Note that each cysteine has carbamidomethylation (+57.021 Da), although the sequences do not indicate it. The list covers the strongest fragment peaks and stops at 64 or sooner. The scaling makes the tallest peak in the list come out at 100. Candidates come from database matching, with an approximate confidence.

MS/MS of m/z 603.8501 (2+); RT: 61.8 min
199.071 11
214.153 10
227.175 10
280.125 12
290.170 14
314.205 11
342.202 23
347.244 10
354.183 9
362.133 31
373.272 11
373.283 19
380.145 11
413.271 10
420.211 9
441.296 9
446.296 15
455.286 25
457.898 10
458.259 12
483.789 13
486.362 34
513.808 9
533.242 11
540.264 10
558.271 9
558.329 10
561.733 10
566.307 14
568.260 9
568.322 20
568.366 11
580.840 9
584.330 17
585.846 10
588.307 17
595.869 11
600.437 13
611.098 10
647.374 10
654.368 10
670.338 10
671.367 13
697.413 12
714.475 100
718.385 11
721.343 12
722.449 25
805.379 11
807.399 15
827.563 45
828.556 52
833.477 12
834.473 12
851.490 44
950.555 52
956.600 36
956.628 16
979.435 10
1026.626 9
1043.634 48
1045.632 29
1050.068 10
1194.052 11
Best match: YSEIDIILLK
Match confidence: very high, 99%
Molecular formula: C57H95N11O17
Precursor error: -4.2 ppm
Protein's organism: Homo sapiens
Observed mass: 1205.686 Da
Marked peaks: {"342.20": "int(IDI)", "362.13": "b3-H2O+", "373.28": "y3+", "380.15": "b3+", "455.29": "int(IDII)", "486.36": "y4+", "513.81": "y9-NH3++", "714.48": "y6+", "721.34": "b6+", "827.56": "y7+", "956.60": "y8+", "1026.63": "y9-NH3+", "1043.63": "y9+"}

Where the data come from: Species: Homo sapiens. Recorded for this sample: strain: FreeStyle 293-F; material: cells; treatment: GIP (1-42); dose: 1 µM; time: 10 min. Protein digestion was performed with trypsin.